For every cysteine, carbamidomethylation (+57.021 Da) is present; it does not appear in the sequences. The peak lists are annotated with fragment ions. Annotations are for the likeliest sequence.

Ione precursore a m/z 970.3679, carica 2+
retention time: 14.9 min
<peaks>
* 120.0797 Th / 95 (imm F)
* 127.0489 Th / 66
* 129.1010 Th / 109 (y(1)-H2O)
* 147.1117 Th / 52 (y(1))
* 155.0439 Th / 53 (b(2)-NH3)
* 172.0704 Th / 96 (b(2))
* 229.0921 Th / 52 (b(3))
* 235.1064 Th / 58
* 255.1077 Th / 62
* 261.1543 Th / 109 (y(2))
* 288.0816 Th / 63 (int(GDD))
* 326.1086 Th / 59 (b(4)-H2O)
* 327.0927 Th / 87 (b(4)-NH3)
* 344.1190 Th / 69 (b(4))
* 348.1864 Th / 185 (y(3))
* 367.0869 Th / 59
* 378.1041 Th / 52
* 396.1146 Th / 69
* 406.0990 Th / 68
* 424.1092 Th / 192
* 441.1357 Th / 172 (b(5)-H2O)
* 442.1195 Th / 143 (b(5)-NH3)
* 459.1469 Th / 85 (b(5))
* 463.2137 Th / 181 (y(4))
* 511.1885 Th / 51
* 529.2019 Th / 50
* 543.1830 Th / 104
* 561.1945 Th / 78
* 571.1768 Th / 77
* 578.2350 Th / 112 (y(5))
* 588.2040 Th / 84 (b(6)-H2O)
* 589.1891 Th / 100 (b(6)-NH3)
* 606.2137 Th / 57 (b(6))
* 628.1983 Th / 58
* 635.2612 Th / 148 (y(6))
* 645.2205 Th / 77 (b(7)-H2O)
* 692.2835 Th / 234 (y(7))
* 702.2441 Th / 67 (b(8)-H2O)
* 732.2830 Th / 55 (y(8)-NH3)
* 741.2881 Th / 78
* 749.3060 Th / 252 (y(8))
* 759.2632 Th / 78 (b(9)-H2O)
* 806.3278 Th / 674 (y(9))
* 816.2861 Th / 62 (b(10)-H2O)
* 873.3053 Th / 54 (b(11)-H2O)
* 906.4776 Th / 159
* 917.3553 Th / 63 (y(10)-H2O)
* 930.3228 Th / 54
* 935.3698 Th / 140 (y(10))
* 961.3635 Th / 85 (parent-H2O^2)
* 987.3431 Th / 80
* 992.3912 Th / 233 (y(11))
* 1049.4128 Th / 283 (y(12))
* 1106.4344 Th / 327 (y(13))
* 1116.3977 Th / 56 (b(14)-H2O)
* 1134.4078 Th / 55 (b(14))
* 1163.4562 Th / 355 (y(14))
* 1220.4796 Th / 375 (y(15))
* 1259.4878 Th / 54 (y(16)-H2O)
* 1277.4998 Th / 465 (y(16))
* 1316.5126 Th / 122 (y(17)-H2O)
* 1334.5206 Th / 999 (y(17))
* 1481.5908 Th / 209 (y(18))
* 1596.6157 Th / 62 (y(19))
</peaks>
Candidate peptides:
1) GNGDDFGGGGGGGEGGGGDDSNK (confidence 0.99)
Elemental formula: C73H106N26O37
Calculated mass: 1938.7212 Da
Precursor error: +0.0 ppm
Explained intensity: 84%
Backbone bonds with an ion: 21 of 22
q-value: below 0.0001
Protein: Protein FATTY ACID EXPORT 2, chloroplastic (KIW84_040727, A0A9D5AQ56)
Residues: 82-104
Precursor neutral mass: 1938.721 Da

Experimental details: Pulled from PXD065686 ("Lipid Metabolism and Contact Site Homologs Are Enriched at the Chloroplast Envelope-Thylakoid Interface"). Species: Lathyrus oleraceus. Conditions of this sample: material: chloroplast membrane fraction; extract: sucrose gradient membrane fraction, in-gel tryptic digest. Proteins were subjected to digestion with trypsin. The data come from Orbitrap Eclipse.